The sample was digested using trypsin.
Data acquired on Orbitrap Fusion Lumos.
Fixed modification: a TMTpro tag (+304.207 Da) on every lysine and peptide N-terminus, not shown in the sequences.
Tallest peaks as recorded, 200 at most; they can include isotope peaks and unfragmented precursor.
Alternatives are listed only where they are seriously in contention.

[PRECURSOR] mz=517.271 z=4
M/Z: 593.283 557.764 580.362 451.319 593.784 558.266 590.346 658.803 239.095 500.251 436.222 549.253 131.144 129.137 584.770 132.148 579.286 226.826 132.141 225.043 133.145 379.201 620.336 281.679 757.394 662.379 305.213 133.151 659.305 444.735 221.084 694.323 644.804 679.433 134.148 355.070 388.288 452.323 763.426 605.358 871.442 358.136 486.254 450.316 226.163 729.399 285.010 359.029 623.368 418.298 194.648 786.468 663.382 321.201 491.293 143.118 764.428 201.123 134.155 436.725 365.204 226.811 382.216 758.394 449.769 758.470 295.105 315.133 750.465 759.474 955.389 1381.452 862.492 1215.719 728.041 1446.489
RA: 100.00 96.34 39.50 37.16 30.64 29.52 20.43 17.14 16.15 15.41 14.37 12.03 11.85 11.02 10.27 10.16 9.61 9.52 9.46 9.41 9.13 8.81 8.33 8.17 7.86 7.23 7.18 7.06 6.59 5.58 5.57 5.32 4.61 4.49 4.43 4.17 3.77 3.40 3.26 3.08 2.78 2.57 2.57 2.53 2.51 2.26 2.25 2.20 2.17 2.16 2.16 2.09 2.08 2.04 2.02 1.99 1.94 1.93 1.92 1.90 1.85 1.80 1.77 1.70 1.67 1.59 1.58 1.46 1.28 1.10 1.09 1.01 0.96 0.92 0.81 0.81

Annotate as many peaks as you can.
451.319 is y1; 226.163 is y1^2+; 580.362 is y2; 679.433 is y3; 750.465 is y4; 491.293 is b1; 620.336 is b2; 757.394 is b3; 379.201 is b3^2+; 871.442 is b4; 436.222 is b4^2+; 500.251 is b5^2+; 557.764 is b6^2+; 593.283 is b7^2+; 658.803 is b8^2+; 694.323 is b9^2+; 281.679 is y2-H2O^2+; 549.253 is b6-NH3^2+; 584.770 is b7-NH3^2+; 729.399 is a3; 358.136 is internal NQD; 305.213 is whole tag; 129.137 is tag reporter; 131.144 is tag reporter; 132.141 is tag reporter; 132.148 is tag reporter; 133.145 is tag reporter; 133.151 is tag reporter; 134.148 is tag reporter; 134.155 is tag reporter; 436.725 is b4^2+ isotope; 452.323 is y1 isotope; 558.266 is b6^2+ isotope; 593.784 is b7^2+ isotope; 659.305 is b8^2+ isotope; 758.394 is b3 isotope

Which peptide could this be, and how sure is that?
WEHNQDAMAVEK
Confidence: 0.99
Lower-ranked matches: none in contention

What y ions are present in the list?
y1, y2, y3 and y4.

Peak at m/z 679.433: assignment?
The peak at m/z 679.433 is assigned to y3, which represents the last 3 residues (VEK), charge 1+.

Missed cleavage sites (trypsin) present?
No missed cleavages.

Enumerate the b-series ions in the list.
b1, b2, b3, b4, b5, b6, b7, b8 and b9.